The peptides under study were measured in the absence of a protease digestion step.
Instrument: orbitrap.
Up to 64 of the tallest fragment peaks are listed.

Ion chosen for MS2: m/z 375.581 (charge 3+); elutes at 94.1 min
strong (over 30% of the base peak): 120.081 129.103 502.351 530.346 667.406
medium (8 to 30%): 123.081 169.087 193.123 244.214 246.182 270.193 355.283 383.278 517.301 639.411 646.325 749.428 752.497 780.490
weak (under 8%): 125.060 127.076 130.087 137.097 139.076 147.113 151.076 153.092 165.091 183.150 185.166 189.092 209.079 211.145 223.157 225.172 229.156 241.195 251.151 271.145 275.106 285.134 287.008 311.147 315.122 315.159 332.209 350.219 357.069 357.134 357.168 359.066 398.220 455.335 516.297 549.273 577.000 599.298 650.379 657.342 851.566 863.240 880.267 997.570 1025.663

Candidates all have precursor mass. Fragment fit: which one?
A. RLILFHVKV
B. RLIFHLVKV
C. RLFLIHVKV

Answer B: RLIFHLVKV.

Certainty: very high, 99%
Ions assigned: 120.08 imm(F), 223.16 internal HL-CO, 229.16 y2-NH3+, 246.18 y2+, 251.15 internal HL, 270.19 b2+, 285.13 internal FH, 350.22 internal HLV, 355.28 a3+, 383.28 b3+, 398.22 internal IFH, 502.35 a4+, 530.35 b4+, 639.41 a5+, 650.38 b5-NH3+, 667.41 b5+, 752.50 a6+, 780.49 b6+